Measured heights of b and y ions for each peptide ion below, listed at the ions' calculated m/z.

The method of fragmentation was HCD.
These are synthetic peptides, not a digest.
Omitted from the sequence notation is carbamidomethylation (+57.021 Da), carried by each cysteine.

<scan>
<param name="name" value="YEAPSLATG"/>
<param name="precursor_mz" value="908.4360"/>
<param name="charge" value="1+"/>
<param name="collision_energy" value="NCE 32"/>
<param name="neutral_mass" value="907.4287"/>
<masses>177.0870 248.1241 293.1132 364.1503 448.2402 545.2930 548.2351 616.3301 661.3192 732.3563 833.4039</masses>
<heights>13 5 67 64 6 100 9 26 28 20 4</heights>
<ion>"y2" "y3" "b2" "b3" "y5" "y6" "b5" "y7" "b6" "b7" "b8"</ion>
</scan>

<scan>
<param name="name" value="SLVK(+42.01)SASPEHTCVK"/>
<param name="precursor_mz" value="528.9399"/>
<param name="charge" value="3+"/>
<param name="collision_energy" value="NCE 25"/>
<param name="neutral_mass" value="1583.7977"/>
<masses>147.1128 201.1234 246.1812 300.1918 322.6629 406.2119 435.7105 470.2973 479.2266 507.2596 514.7451 557.3293 558.2611 643.3139 644.3185 692.8481 773.3610 870.4138 957.4459 1028.4829 1115.5150</masses>
<heights>3 48 1 10 2 2 13 7 13 4 10 1 61 99 19 100 1 11 4 3 8</heights>
<ion>"y1" "b2" "y2" "b3" "y5++" "y3" "y7++" "b4" "y8++" "y4" "y9++" "b5" "y10++" "y11++" "y5" "y12++" "y6" "y7" "y8" "y9" "y10"</ion>
</scan>

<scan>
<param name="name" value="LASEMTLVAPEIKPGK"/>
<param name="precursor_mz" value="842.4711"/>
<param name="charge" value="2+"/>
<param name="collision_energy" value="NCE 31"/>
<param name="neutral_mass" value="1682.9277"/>
<masses>147.1128 185.1284 204.1343 272.1605 301.1870 401.2031 429.2820 532.2435 542.3661 633.2913 746.3753 768.4614 839.4985 845.4437 916.4808 938.5670 1051.6510 1152.6987 1283.7391</masses>
<heights>3 15 4 10 60 14 31 8 12 18 11 87 100 7 3 77 35 37 17</heights>
<ion>"y1" "b2" "y2" "b3" "y3" "b4" "y4" "b5" "y5" "b6" "b7" "y7" "y8" "b8" "b9" "y9" "y10" "y11" "y12"</ion>
</scan>

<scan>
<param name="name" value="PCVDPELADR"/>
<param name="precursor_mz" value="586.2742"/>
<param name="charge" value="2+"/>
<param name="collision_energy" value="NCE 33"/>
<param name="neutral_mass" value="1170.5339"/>
<masses>175.1190 258.0907 290.1459 350.6848 357.1591 361.1830 472.1860 474.2671 537.7479 603.3097 700.3624 815.3893 914.4578 1074.4884</masses>
<heights>15 57 2 2 10 3 22 8 3 2 100 24 25 18</heights>
<ion>"y1" "b2" "y2" "y6++" "b3" "y3" "b4" "y4" "y9++" "y5" "y6" "y7" "y8" "y9"</ion>
</scan>

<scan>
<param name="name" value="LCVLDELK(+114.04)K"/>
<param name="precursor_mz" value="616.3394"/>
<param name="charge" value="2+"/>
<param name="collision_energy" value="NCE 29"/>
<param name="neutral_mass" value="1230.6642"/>
<masses>147.1128 274.1220 373.1904 389.2507 502.3347 559.7974 631.3774 746.4043 859.4883 958.5568 1118.5874</masses>
<heights>32 94 35 47 15 26 15 54 97 100 23</heights>
<ion>"y1" "b2" "b3" "y2" "y3" "y8++" "y4" "y5" "y6" "y7" "y8"</ion>
</scan>

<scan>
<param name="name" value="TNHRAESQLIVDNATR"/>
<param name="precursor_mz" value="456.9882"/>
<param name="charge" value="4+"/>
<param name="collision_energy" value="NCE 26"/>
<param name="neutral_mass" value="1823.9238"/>
<masses>175.1190 216.0979 276.1666 338.1747 347.2037 355.1725 398.6884 461.2467 462.7177 519.2598 575.8018 576.2736 625.3360 675.3420 682.8495 709.3376 788.4261 796.3696 924.4282 1037.5123</masses>
<heights>3 2 8 3 10 2 3 28 94 100 16 54 2 51 2 2 3 2 12 7</heights>
<ion>"y1" "b2" "y2" "y6++" "y3" "b6++" "b7++" "y4" "b8++" "b9++" "b10++" "y5" "b11++" "y6" "b12++" "b6" "y7" "b7" "b8" "b9"</ion>
</scan>

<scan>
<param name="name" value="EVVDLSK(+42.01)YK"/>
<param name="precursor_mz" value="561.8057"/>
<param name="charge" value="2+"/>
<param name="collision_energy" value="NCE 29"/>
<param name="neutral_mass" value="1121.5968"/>
<masses>147.1128 229.1183 310.1761 328.1867 398.2160 443.2137 447.7502 480.2816 567.3137 680.3978 795.4247 894.4931</masses>
<heights>4 36 23 5 1 1 7 15 59 44 100 80</heights>
<ion>"y1" "b2" "y2" "b3" "y6++" "b4" "y7++" "y3" "y4" "y5" "y6" "y7"</ion>
</scan>